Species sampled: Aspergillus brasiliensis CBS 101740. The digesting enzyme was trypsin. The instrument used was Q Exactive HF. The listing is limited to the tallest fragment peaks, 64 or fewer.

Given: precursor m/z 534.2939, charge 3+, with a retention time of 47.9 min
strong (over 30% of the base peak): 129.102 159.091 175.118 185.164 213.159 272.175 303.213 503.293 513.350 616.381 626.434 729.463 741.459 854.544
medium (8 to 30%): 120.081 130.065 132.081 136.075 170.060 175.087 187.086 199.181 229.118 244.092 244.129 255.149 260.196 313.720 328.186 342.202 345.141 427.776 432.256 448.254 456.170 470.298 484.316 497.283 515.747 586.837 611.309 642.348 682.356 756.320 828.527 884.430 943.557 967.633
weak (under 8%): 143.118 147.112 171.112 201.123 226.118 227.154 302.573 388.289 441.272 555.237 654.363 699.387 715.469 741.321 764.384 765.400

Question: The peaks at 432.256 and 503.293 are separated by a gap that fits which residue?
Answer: A difference of 71.037 is observed; it matches alanine (A), residue mass 71.037.

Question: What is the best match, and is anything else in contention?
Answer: WIETQDVILAEKR
How sure: almost certain

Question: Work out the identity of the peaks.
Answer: 159.091 -> imm W, 175.118 -> y1, 272.175 -> a2, 303.213 -> y2, 328.186 -> int(DVI), 345.141 -> int(TQD), 432.256 -> y3, 441.272 -> int(DVIL), 503.293 -> y4, 586.837 -> y10 2+, 616.381 -> y5, 642.348 -> y11-H2O 2+, 699.387 -> y12-NH3 2+, 729.463 -> y6, 756.320 -> b6-NH3, 828.527 -> y7, 943.557 -> y8

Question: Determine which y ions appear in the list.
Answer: y1, y2, y3, y4, y5, y6, y7, y8 and y10.